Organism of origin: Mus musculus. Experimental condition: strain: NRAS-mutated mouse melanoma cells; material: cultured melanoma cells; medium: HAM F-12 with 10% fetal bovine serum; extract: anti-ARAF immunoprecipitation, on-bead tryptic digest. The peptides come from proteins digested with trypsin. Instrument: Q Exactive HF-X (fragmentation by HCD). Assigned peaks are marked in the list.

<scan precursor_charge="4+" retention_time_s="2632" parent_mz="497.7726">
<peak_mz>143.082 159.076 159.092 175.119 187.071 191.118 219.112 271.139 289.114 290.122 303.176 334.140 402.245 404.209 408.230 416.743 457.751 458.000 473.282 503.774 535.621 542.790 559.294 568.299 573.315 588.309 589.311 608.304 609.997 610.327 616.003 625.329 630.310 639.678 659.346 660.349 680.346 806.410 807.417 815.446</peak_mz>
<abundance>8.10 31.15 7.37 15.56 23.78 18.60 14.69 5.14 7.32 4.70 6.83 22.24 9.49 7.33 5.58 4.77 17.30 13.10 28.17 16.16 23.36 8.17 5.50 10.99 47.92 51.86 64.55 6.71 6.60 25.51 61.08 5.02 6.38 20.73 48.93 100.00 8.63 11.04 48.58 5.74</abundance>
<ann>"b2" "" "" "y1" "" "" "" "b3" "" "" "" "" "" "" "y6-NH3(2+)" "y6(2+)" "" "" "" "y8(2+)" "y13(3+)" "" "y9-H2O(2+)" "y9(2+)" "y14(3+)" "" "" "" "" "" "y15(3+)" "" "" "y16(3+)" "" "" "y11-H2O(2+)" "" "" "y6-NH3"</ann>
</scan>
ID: AAQLAREIESSPQYRLR [very strong]
Theoretical neutral mass: 1987.0599 Da | Mass error: +0.7 ppm | Backbone bonds with an ion: 8 of 16 | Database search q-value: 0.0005 | Taxon: Mus musculus | Observed mass: 1987.061 Da | Order not fixed by the main ion series: A5-I8, P12-L16
Probably mixed in: DAFADAVQR (2+, m/z 496.74): b2 187.071, y2 303.176, b3 334.140, y3 402.245, y4 473.282, y5 588.309, y6 659.346, y7 806.410